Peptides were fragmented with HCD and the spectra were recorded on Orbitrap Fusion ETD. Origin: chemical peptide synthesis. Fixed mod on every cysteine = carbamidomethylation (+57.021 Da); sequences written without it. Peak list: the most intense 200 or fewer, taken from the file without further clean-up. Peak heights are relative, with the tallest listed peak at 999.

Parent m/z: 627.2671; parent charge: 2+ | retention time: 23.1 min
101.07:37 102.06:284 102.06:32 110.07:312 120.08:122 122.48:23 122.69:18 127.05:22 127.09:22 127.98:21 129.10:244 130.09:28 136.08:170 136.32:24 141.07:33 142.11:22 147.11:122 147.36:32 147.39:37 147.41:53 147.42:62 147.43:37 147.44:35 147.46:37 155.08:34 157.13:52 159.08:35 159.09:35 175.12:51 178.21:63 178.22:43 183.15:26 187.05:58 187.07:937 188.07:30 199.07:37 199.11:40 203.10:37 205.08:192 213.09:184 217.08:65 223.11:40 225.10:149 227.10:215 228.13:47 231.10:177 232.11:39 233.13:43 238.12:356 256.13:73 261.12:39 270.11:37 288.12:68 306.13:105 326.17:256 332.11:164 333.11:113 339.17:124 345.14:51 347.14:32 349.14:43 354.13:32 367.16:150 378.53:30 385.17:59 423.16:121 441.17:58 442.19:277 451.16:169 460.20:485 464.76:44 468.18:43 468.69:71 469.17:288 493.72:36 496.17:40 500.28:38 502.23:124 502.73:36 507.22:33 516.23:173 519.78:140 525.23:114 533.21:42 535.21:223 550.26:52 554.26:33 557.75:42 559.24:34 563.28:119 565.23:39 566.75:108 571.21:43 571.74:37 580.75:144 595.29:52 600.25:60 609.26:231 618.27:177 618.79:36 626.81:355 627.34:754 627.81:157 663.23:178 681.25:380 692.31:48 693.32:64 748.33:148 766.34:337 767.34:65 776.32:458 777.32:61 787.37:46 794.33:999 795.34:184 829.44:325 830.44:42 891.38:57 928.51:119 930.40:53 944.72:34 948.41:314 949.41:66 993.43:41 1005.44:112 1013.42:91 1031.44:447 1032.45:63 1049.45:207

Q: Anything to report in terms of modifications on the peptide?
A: No modification to report.

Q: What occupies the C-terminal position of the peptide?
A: Glycine, symbol G.

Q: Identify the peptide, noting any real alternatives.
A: EDSHPDLPGTEG
Estimated confidence: near certain, 99%
Close rivals: nothing close

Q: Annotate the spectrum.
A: b7 = 794.33; y2-H2O = 187.07; y5 = 460.20; b7-H2O = 776.32; b10-H2O = 1031.44; b6 = 681.25; internal PGT-H2O = 238.12; a7 = 766.34; b9 = 948.41; immonium H = 110.07; b4 = 469.17; a1 = 102.06; y5-H2O = 442.19; internal PDL = 326.17; b10 = 1049.45; y2 = 205.08; b7 isotope = 795.34; internal PD = 213.09; b6-H2O = 663.23; internal TE = 231.10; b10-H2O++ = 516.23; b4-H2O = 451.16; b3 = 332.11; internal SH = 225.10; b10++ = 525.23; y3 = 306.13; internal PGT = 256.13; y3-H2O = 288.12; b9 isotope = 949.41; a2 = 217.08; a7 isotope = 767.34; b10-H2O isotope = 1032.45; b7-H2O isotope = 777.32; internal PGTE = 385.17; a4 = 441.17; b8 = 891.38; y4-H2O = 345.14; internal TE-CO = 203.10; internal GT = 159.08; internal PG = 155.08; internal GT-H2O = 141.07; y2-H2O isotope = 188.07; internal PG-CO = 127.09

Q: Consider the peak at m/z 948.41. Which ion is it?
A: m/z 948.41: b9, the first 9 residues (EDSHPDLPG), charge 1+.

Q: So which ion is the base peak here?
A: The peak at m/z 794.33 is assigned to b7, which represents the first 7 residues (EDSHPDL), charge 1+.

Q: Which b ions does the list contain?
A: b3, b4, b6, b7, b8, b9 and b10.